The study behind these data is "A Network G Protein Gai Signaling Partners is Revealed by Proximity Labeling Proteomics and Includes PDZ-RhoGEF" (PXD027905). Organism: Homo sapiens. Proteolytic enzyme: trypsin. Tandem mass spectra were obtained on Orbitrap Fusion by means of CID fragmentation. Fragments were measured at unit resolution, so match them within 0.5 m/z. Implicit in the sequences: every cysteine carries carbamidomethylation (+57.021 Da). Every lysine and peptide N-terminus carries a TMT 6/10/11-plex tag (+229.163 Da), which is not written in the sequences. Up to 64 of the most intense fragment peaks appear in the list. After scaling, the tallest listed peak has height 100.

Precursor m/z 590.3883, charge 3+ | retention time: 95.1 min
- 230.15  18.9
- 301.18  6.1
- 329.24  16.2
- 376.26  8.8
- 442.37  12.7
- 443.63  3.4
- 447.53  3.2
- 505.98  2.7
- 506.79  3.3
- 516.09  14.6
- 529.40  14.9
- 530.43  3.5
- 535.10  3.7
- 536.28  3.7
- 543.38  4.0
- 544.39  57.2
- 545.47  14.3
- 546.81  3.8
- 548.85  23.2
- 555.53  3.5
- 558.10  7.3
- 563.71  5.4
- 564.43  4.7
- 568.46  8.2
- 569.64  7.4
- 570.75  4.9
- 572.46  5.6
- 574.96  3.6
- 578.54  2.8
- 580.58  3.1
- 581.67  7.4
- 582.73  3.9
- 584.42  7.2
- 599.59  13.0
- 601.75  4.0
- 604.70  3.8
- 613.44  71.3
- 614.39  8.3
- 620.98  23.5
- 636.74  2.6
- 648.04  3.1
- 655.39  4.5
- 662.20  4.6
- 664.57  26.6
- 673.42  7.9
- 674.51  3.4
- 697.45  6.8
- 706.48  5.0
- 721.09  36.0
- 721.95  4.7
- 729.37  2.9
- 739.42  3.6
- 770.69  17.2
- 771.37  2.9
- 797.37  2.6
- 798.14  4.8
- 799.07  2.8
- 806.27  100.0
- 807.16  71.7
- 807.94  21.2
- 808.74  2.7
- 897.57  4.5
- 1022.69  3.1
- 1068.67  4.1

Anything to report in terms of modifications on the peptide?
No modifications to list.

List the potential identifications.
VLSPIKEPAK
Conf.: firm, 99%

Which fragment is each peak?
ion	m/z
a1	301.18
b1	329.24
y1	376.26
b2	442.37
y5^2	516.09
b3	529.40
b3 13C	530.43
y3	544.39
y3 13C	545.47
b6^2	548.85
y6^2	572.46
b7^2	613.44
y7^2	620.98
y8^2	664.57
y4	673.42
y4 13C	674.51
b9^2	697.45
y9^2	721.09
b5	739.42

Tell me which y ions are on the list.
y1, y3, y4, y5, y6, y7, y8 and y9.